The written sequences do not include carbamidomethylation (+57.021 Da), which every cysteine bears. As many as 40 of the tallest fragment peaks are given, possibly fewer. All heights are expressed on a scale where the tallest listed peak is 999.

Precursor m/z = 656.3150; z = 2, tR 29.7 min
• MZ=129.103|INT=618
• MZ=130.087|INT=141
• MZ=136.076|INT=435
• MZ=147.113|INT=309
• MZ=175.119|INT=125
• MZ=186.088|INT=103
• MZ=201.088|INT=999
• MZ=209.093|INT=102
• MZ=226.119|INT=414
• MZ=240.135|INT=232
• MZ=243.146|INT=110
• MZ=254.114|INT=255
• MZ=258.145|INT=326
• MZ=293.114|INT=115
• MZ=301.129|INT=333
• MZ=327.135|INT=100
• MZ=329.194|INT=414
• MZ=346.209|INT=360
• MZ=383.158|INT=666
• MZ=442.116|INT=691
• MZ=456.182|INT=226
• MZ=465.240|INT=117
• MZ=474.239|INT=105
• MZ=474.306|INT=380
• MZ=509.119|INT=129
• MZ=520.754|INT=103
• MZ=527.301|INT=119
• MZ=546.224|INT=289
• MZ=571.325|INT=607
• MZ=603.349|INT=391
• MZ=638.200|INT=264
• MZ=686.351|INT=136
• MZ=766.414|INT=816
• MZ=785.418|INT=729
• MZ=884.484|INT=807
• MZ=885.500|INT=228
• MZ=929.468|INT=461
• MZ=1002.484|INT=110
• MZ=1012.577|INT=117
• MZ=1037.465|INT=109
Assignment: (pyro)-QAAEYYEKAQK (99%)
Chemical formula: C59H86N14O20
Calculated mass: 1310.6143 Da
Precursor error: +0.9 ppm
Share of listed intensity explained: 58%
Bonds covered: 8 of 10
Organism: Homo sapiens
Order taken from the database: Q1-A3
Matched peaks: 129.103 y1-H2O, 130.087 y1-NH3, 136.076 Y immonium, 147.113 y1, 201.088 AE internal, 226.119 a3, 254.114 b3, 258.145 y2-NH3, 293.114 EY internal, 327.135 YY internal, 346.209 y3, 383.158 b4, 456.182 EYY internal, 465.240 y7++, 474.306 y4, 520.754 y8-H2O++, 546.224 b5, 603.349 y5, 766.414 y6, 929.468 y7, 1037.465 b9

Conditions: The sample analysed here came from Homo sapiens. Digestion protease: trypsin. Tandem mass spectra were obtained by HCD.